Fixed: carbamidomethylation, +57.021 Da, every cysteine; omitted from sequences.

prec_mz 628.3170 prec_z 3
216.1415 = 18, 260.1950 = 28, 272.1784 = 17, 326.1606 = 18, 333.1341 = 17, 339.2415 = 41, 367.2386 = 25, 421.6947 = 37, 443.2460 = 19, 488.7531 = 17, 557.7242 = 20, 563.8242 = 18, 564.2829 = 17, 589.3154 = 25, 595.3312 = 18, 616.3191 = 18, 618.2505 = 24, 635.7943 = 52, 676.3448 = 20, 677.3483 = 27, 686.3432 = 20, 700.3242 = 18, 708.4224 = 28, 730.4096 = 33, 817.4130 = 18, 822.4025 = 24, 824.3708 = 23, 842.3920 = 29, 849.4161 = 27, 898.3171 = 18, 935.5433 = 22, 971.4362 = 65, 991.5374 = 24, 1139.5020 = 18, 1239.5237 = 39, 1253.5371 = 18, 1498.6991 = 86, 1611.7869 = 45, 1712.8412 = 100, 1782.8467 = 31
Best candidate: not identified

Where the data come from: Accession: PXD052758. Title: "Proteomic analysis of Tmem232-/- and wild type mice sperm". Sample species: Mus musculus. Experimental condition: material: sperm from caudal epididymis; time: 8 weeks old; multiplexed genotypes: Tmem232 knockout and wild type. For digestion, trypsin was used. Instrument used: timsTOF Pro. The peak lists were processed by MaxQuant, which moves fragments of known charge to their 1+ m/z.